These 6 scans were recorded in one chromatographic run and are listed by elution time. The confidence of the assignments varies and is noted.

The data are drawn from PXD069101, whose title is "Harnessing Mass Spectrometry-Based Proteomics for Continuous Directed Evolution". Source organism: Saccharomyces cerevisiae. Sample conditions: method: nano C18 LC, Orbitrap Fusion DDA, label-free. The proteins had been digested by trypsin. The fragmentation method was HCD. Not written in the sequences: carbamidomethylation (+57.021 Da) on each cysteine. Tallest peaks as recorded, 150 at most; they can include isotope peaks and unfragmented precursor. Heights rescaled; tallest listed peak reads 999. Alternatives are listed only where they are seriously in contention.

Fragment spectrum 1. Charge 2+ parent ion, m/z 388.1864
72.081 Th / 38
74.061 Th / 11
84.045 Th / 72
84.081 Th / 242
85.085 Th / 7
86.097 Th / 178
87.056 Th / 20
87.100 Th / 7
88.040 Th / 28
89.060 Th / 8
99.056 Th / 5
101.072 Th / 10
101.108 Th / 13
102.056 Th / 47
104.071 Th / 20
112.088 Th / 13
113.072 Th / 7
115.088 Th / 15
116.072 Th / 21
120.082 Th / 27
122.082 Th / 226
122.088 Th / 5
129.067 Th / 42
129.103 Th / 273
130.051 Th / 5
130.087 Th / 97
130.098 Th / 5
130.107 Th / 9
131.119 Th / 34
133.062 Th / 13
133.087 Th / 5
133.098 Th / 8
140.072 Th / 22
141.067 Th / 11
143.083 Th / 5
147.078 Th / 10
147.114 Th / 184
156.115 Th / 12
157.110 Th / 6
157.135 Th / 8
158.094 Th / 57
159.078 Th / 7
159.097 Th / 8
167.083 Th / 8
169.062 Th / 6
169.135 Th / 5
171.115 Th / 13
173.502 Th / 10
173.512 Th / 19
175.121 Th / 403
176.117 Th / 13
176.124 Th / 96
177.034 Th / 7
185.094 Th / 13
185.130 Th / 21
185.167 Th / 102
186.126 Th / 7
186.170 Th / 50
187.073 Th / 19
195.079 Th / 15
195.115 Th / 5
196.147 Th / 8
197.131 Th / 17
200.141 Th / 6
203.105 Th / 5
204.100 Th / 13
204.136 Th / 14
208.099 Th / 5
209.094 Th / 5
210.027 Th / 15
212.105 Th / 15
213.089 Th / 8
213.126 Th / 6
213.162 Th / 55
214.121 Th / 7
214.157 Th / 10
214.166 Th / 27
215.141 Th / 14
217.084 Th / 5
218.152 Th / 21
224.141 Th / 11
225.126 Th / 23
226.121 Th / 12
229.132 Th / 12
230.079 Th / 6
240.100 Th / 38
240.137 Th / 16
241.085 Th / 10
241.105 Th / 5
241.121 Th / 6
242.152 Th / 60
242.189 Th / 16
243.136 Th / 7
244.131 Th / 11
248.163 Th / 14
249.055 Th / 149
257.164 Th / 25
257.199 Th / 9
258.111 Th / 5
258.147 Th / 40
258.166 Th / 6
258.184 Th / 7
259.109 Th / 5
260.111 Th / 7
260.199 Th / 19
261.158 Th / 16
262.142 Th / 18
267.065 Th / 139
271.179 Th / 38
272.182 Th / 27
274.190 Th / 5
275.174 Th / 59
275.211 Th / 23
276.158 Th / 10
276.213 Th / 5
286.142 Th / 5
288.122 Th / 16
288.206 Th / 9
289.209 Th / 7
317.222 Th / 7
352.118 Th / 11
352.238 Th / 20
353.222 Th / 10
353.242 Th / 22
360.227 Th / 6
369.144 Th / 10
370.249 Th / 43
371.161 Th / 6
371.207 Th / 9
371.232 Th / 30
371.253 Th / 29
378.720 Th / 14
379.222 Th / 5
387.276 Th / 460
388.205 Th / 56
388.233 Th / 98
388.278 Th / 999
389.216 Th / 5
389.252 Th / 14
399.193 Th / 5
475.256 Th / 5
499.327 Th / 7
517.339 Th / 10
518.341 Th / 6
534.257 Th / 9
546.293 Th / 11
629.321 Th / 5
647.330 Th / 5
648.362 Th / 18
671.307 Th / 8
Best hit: NADNVDK 0.70
Annotated peaks: 72.081 is imm V | 84.081 is imm K-NH3 | 85.085 is imm K-NH3 iso1 | 87.056 is a1 | 88.040 is imm D | 101.108 is imm K | 129.103 is y1-H2O | 130.087 is y1-NH3 | 147.114 is y1 | 158.094 is a2 | 159.097 is a2 iso1 | 169.062 is b2-NH3 | 244.131 is y2-H2O | 262.142 is y2 | 475.256 is y4

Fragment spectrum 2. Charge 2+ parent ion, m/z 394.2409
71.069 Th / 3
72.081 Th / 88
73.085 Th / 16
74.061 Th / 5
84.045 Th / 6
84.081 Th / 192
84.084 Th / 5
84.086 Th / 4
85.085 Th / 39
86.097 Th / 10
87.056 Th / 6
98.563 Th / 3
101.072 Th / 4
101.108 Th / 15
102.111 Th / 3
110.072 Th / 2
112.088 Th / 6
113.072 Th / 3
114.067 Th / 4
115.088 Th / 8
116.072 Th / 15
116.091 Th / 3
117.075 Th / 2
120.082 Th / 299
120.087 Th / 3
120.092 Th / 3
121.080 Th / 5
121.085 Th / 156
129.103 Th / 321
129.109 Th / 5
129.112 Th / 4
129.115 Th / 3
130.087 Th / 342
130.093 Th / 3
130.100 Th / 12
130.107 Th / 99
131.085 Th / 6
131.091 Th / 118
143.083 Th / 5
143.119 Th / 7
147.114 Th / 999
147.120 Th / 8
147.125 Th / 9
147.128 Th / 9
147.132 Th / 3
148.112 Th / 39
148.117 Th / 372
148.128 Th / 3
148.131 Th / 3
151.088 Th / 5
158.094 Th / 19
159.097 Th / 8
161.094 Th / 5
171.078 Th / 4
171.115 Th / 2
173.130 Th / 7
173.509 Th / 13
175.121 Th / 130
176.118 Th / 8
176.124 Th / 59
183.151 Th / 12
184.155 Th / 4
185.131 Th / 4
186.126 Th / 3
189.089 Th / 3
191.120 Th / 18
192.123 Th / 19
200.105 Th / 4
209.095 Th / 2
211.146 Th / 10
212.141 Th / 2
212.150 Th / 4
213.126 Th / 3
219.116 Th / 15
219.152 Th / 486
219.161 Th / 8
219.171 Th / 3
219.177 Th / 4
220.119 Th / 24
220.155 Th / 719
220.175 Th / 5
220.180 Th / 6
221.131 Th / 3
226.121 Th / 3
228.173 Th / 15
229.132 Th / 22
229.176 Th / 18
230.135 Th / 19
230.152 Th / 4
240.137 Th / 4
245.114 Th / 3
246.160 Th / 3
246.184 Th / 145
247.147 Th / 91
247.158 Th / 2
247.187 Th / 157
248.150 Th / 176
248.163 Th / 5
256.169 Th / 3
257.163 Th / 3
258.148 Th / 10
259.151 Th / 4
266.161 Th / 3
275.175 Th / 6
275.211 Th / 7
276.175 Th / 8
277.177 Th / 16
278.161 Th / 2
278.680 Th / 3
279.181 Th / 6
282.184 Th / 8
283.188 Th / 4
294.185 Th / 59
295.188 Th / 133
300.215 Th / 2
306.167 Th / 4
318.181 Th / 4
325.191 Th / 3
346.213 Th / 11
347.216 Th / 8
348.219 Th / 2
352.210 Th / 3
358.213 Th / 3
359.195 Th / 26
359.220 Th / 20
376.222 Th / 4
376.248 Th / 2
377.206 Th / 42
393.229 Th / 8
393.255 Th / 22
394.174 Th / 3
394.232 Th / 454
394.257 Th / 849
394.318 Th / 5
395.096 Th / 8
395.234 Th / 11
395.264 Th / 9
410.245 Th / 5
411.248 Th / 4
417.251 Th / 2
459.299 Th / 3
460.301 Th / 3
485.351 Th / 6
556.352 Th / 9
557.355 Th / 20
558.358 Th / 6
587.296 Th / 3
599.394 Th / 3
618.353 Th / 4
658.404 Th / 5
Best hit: KELVGNK 0.60
Annotated peaks: 72.081 is imm V | 73.085 is imm V iso1 | 84.045 is imm E-H2O | 84.081 is imm K-NH3 | 85.085 is imm K-NH3 iso1 | 86.097 is imm L/I | 87.056 is imm N | 101.108 is a1 | 102.111 is a1 iso1 | 129.103 is y1-H2O | 130.087 is y1-NH3 | 147.114 is y1 | 230.152 is a2 | 240.137 is b2-H2O | 258.148 is b2 | 259.151 is b2 iso1 | 318.181 is y3 | 417.251 is y4

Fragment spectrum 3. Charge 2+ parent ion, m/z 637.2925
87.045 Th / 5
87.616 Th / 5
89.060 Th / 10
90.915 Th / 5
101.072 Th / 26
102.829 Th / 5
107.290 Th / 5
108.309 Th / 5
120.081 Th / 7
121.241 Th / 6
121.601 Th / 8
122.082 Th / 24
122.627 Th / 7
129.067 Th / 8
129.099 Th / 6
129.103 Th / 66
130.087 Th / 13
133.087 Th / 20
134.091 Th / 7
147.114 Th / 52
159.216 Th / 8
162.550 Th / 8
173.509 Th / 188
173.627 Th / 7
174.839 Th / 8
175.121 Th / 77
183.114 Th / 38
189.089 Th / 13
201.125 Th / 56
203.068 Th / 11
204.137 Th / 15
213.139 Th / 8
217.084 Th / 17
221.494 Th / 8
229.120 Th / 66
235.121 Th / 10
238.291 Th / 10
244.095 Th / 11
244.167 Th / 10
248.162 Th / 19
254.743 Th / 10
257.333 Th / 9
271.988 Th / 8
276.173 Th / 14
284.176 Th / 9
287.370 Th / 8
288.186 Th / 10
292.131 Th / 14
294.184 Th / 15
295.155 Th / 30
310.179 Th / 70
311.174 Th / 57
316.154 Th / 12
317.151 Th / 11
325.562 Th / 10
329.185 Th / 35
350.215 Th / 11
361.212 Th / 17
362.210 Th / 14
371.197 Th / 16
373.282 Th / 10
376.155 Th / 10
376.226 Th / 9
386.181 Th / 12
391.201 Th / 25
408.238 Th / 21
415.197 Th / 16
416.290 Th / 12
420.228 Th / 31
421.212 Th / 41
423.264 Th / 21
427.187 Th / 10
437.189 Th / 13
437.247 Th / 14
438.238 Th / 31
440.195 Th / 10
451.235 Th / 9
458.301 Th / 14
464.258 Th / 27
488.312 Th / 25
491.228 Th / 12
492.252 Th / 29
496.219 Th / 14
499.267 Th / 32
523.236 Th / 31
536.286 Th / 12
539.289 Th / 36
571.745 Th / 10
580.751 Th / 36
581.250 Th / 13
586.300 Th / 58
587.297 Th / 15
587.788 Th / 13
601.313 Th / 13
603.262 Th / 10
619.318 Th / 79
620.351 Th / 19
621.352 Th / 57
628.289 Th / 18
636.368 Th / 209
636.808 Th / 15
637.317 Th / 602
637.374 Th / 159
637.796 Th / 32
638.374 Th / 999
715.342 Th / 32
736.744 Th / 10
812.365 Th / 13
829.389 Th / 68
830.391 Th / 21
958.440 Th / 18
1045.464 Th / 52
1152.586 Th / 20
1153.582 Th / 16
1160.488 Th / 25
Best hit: LDSENESGTGHK 0.99
PTMs: none | Elemental formula: C50H80N16O23
Annotated peaks: 129.103 is y1-H2O | 130.087 is y1-NH3 | 147.114 is y1 | 201.125 is a2 | 229.120 is b2 | 284.176 is y2 | 316.154 is b3 | 415.197 is y8(2+) | 427.187 is b4-H2O | 499.267 is y5 | 523.236 is y10(2+) | 571.745 is y11-H2O(2+) | 580.751 is y11(2+) | 581.250 is y11(2+) iso1 | 586.300 is y6 | 628.289 is precursor-H2O(2+) | 715.342 is y7 | 812.365 is y8-NH3 | 829.389 is y8 | 830.391 is y8 iso1 | 958.440 is y9 | 1045.464 is y10 | 1160.488 is y11

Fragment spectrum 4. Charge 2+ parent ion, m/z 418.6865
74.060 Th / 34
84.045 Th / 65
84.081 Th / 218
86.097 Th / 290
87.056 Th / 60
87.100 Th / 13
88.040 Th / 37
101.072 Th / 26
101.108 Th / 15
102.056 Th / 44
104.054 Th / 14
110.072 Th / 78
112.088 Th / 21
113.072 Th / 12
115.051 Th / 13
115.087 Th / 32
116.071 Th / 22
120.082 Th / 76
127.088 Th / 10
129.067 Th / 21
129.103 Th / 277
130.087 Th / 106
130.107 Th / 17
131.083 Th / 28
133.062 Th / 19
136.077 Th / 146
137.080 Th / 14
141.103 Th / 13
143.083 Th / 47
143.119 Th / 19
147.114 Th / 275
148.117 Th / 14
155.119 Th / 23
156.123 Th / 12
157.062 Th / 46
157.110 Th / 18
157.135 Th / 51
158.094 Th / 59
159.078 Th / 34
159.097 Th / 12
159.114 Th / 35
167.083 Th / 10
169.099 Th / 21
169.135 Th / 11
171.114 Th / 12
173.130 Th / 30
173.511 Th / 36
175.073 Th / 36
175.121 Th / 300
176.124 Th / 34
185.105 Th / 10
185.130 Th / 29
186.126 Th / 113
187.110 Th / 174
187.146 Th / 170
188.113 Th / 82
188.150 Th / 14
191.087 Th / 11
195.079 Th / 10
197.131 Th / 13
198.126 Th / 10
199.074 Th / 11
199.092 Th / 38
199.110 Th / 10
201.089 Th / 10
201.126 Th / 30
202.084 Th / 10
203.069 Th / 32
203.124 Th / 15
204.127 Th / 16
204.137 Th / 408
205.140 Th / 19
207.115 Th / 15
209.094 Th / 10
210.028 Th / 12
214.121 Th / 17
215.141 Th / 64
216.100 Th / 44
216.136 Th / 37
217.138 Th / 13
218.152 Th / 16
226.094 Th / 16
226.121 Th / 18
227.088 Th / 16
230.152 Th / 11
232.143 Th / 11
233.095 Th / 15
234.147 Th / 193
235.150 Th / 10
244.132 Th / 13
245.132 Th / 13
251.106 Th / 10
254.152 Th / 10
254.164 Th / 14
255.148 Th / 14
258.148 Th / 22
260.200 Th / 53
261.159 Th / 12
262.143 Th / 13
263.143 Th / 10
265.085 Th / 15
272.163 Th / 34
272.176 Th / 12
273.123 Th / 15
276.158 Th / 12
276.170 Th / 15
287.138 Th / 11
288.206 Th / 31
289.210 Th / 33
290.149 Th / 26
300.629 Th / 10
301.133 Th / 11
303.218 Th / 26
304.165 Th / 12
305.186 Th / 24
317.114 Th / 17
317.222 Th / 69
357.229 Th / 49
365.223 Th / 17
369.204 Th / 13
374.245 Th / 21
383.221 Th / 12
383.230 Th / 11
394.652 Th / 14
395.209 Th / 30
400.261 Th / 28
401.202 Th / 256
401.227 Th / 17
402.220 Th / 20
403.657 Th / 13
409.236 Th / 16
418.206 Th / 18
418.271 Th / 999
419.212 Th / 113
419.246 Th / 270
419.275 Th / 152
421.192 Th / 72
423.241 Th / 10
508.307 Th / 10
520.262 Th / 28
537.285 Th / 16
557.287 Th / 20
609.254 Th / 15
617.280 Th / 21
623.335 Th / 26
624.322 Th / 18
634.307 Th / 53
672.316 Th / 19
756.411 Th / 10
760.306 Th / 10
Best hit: SDNVMDR 0.90
PTMs: none | Elemental formula: C31H53N11O14S
Annotated peaks: 87.056 is imm N | 88.040 is imm D | 104.054 is imm M | 112.088 is imm R-NH3 | 157.110 is y1-H2O | 158.094 is y1-NH3 | 159.097 is y1-NH3 iso1 | 175.073 is a2 | 175.121 is y1 | 176.124 is y1 iso1 | 203.069 is b2 | 273.123 is y2-NH3 | 290.149 is y2 | 317.114 is b3 | 421.192 is y3 | 520.262 is y4 | 617.280 is y5-NH3 | 634.307 is y5

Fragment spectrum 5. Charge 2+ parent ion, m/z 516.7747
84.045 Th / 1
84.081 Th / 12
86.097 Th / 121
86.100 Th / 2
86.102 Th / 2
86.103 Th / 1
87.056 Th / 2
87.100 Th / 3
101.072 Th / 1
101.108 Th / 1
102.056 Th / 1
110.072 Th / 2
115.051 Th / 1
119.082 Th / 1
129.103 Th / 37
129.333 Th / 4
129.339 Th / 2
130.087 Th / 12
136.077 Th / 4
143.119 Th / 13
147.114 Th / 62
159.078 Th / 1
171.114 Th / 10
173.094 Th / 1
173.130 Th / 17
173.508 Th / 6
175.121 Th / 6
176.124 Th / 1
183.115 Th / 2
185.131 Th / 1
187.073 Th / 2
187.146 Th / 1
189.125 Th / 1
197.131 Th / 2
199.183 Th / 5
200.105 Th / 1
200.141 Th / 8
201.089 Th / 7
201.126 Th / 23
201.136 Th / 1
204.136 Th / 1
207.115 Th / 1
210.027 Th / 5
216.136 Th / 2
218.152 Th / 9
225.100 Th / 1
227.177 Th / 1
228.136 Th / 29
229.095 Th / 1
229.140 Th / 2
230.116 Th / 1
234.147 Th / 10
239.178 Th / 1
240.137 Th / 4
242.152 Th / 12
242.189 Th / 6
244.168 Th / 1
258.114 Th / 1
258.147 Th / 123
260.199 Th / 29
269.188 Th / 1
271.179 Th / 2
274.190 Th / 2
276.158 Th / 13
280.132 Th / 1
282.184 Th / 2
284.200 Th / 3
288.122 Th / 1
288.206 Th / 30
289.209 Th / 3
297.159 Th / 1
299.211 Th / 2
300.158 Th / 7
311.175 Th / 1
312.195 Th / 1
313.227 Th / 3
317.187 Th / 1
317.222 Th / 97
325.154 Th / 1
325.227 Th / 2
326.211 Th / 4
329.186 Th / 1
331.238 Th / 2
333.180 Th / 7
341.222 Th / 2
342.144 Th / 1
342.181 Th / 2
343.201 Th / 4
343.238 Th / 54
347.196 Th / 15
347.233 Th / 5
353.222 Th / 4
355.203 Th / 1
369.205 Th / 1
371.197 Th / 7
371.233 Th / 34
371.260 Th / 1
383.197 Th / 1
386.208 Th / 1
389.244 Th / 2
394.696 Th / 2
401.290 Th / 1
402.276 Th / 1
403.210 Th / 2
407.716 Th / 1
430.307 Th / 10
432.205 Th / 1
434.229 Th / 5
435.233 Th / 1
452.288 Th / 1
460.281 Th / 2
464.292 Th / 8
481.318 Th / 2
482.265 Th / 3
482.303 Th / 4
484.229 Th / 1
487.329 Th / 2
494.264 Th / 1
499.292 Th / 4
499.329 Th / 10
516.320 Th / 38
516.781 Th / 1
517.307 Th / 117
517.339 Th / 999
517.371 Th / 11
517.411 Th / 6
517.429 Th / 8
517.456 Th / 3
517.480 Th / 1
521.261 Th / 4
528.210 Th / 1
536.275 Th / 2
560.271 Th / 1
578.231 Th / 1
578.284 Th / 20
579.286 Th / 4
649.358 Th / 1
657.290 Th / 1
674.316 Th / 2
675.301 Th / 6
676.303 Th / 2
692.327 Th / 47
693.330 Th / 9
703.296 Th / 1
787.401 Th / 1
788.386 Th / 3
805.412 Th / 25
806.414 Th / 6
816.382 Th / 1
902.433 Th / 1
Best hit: GGIINGSTGEK 0.99
PTMs: none | Elemental formula: C42H73N13O17
Annotated peaks: 84.045 is imm E-H2O | 84.081 is imm K-NH3 | 86.097 is imm L/I | 87.056 is a2 | 101.108 is imm K | 102.056 is imm E | 115.051 is b2 | 129.103 is y1-H2O | 130.087 is y1-NH3 | 143.119 is int(GI-CO) | 147.114 is y1 | 159.078 is int(TG) | 171.114 is int(GI) | 187.073 is int(GE) | 199.183 is int(II-CO) | 200.141 is a3 | 227.177 is int(II) | 228.136 is b3 | 229.140 is b3 iso1 | 258.147 is y2-H2O | 276.158 is y2 | 284.200 is int(GII) | 288.122 is int(TGE) | 313.227 is a4 | 333.180 is y3 | 341.222 is b4 | 394.696 is y8-NH3(2+) | 403.210 is y8(2+) | 434.229 is y4 | 435.233 is y4 iso1 | 521.261 is y5 | 560.271 is y6-H2O | 578.284 is y6 | 579.286 is y6 iso1 | 674.316 is y7-H2O | 675.301 is y7-NH3 | 676.303 is y7-NH3 iso1 | 692.327 is y7 | 693.330 is y7 iso1 | 787.401 is y8-H2O | 788.386 is y8-NH3 | 805.412 is y8 | 806.414 is y8 iso1

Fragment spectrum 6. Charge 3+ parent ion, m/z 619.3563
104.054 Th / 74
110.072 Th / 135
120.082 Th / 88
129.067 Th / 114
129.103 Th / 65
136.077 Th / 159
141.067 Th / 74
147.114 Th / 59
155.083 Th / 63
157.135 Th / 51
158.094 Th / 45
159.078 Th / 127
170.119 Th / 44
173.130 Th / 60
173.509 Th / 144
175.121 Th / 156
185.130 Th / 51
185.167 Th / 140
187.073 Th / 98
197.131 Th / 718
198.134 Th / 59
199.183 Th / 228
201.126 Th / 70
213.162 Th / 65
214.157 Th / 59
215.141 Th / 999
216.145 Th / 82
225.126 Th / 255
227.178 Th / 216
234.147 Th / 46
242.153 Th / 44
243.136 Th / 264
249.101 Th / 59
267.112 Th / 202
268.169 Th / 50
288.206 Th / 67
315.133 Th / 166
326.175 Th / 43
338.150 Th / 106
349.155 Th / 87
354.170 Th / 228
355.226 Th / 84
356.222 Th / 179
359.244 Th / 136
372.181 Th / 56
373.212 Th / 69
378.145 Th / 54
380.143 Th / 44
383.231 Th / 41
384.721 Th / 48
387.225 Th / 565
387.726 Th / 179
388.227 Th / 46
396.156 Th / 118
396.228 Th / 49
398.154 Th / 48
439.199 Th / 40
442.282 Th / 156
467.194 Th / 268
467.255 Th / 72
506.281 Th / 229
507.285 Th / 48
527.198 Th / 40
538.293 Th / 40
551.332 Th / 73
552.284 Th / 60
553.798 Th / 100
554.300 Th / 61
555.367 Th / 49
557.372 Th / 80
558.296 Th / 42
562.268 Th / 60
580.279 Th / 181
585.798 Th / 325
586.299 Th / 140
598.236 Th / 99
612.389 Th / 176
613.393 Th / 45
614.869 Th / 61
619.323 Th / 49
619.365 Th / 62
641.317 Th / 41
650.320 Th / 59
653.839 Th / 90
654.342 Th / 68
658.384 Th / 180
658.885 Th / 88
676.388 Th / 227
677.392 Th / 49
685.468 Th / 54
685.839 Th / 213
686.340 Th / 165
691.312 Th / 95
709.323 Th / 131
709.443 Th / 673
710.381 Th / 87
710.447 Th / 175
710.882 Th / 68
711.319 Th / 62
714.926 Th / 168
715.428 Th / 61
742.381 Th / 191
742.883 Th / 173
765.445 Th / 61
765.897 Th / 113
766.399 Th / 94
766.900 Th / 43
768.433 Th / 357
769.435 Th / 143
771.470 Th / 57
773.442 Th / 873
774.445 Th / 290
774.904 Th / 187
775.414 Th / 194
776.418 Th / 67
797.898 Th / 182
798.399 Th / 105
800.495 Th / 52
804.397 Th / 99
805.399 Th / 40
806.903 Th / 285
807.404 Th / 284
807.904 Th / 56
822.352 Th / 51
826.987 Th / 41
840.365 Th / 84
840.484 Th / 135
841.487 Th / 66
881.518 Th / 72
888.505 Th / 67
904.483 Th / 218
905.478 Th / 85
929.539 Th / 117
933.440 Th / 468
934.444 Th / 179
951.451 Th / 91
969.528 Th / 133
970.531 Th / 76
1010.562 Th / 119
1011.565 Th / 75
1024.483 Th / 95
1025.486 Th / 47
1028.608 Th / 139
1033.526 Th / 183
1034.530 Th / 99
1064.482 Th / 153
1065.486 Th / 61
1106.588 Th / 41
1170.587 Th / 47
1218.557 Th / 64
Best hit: GEQILSTVVEDKPLLSK 0.90
PTMs: none | Elemental formula: C82H142N20O28
Annotated peaks: 129.103 is y1-H2O | 147.114 is y1 | 159.078 is a2 | 187.073 is b2 | 234.147 is y2 | 315.133 is b3 | 557.372 is y5 | 614.869 is y11(2+) | 658.384 is y12(2+) | 658.885 is y12(2+) iso1 | 685.468 is y6 | 714.926 is y13(2+) | 715.428 is y13(2+) iso1 | 771.470 is y14(2+) | 800.495 is y7 | 826.987 is y15-NH3(2+) | 929.539 is y8 | 1028.608 is y9